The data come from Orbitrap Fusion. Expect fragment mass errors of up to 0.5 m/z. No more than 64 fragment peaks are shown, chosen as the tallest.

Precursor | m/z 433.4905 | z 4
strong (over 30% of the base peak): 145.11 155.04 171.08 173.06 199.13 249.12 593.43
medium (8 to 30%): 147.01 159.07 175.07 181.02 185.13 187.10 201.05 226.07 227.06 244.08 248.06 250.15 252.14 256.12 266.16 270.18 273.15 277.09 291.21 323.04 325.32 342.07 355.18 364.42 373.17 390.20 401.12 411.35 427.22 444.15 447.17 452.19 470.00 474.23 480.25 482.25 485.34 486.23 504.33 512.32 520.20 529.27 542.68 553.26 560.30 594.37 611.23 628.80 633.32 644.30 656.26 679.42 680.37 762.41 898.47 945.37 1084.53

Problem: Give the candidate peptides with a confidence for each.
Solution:
  IYPTATGEK(+8.01)EENVK(+8.01)K(+8.01), firm

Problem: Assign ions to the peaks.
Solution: 155.04 is y1; 249.12 is a2; 277.09 is b2; 291.21 is y2; 390.20 is y3; 485.34 is b9^2+; 504.33 is y4; 542.68 is y9^2+; 593.43 is y10^2+; 628.80 is y11^2+; 633.32 is y5; 679.42 is y12^2+; 762.41 is y6; 898.47 is y7; 1084.53 is y9